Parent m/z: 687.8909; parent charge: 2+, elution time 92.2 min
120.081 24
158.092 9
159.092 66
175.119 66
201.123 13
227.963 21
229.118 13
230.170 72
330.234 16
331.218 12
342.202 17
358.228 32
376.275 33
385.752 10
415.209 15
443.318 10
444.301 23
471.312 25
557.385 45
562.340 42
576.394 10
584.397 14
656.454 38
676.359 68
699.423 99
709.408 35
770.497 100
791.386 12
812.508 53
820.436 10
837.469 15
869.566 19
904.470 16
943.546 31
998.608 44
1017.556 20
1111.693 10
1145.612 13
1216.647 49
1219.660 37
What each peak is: 158.092 [y1-NH3], 159.092 [imm. W], 175.119 [y1], 201.123 [internal LD-CO], 229.118 [internal LD], 230.170 [intact tag], 330.234 [a1], 342.202 [internal LLD], 358.228 [b1], 415.209 [y3-NH3], 443.318 [a2], 471.312 [b2], 584.397 [b3], 676.359 [y5], 699.423 [b4], 791.386 [y6], 812.508 [b5], 904.470 [y7], 943.546 [b6], 1017.556 [y8]
Possible sequences:
  (+229.16)-QLLDLMWAR, 0.99
Elemental formula: C60[13C]4H104N15[15N]O15S | Monoisotopic mass: 1373.7692 Da | Matched intensity: 53% | Bonds covered: 7 of 8 | Organism: Drosophila melanogaster | Precursor neutral mass: 1373.767 Da

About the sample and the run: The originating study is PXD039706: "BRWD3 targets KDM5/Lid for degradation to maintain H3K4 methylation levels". Organism(s): Drosophila melanogaster. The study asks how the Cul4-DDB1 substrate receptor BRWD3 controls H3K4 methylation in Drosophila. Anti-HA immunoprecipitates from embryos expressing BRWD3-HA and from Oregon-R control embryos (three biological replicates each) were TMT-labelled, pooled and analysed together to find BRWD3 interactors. The enzyme used for digestion was trypsin. Instrument: Orbitrap Fusion; fragmentation: HCD.